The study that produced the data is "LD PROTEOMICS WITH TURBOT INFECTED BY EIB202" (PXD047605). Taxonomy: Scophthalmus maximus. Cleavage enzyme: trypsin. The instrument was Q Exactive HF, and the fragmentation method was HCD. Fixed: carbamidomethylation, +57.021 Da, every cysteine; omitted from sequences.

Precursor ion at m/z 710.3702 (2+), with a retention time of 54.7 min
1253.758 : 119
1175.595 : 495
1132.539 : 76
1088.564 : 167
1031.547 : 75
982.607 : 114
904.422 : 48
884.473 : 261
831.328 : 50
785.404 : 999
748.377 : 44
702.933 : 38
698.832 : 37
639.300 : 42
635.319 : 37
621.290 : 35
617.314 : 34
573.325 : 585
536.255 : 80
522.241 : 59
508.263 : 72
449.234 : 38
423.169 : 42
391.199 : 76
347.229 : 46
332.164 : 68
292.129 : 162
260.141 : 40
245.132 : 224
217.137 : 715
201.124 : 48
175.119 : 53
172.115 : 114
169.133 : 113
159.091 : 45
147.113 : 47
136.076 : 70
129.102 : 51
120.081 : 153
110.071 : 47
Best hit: MLSGFVPDPESLK, probability 0.90
Mods: none; Calculated monoisotopic mass: 1418.7116 Da; Precursor mass error: +10.1 ppm; Bond coverage: 8 of 12; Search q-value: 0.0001; Residues whose order the peaks leave open: M1-L2, P7-D8, P9-E10, S11-L12
Assigned peaks:
120.081 immonium F
129.102 y1-H2O
147.113 y1
201.124 internal-LS
217.137 a2
245.132 b2
292.129 internal-SGF
332.164 b3
347.229 y3
391.199 internal-SGFV
536.255 b5
573.325 y5
617.314 b6-H2O
635.319 b6
639.300 internal-PDPESL
785.404 y7
884.473 y8
1031.547 y9
1088.564 y10
1175.595 y11